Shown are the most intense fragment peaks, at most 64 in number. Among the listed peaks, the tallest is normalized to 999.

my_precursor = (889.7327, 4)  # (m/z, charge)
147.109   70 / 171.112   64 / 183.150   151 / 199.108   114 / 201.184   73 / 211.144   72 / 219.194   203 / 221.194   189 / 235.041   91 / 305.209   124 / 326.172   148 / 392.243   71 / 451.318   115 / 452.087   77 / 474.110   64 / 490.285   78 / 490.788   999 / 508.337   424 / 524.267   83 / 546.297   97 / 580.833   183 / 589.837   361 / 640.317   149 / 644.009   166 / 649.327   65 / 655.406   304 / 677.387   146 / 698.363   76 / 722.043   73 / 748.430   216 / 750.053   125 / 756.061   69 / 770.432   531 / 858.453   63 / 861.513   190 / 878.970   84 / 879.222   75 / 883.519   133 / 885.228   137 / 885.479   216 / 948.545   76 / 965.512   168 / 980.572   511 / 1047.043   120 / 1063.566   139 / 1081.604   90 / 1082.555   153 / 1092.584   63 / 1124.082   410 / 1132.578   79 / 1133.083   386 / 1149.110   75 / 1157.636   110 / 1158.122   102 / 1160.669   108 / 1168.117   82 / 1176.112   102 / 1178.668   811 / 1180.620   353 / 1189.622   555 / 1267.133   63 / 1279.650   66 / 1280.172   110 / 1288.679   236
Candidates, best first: {"(itraq8)-SWVALSDSM(ox)AEK(itraq8)YATLPTPIDFGK(itraq8)": 0.99}
Elemental formula: C141[13C]21H255N36[15N]3O47S | Precursor error: -2.3 ppm | Explained intensity: 78% | Backbone bonds with an ion: 18 of 23 | Protein's organism: Phaeodactylum tricornutum | Measured neutral mass: 3554.902 Da
What each peak is: 171.11 = internal-VA; 183.15 = internal-LP-CO; 199.11 = internal-PT; 211.14 = internal-LP; 305.21 = cleaved tag; 326.17 = internal-PID; 392.24 = b1; 451.32 = y1; 490.79 = y6++; 508.34 = y2; 524.27 = internal-PTPID; 580.83 = y8-H2O++; 589.84 = y8++; 655.41 = y3; 677.39 = b3; 748.43 = b4; 770.43 = y4; 861.51 = b5; 883.52 = y5; 885.23 = precursor-H2O++++; 885.48 = precursor-NH3++++; 948.55 = b6; 965.51 = b12++; 980.57 = y6; 1047.04 = b13++; 1063.57 = b7; 1081.60 = y7; 1082.56 = b14++; 1124.08 = b15-H2O++; 1132.58 = b8-H2O; 1133.08 = b15++; 1160.67 = y8-H2O; 1178.67 = y8; 1180.62 = b16-H2O++; 1189.62 = b16++; 1280.17 = b18-NH3++; 1288.68 = b18++

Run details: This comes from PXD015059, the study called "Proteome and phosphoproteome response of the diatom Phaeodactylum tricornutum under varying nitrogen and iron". Species of origin: Phaeodactylum tricornutum. Sample conditions: material: cells. The protease used was trypsin. Which instrument? LTQ Orbitrap Velos.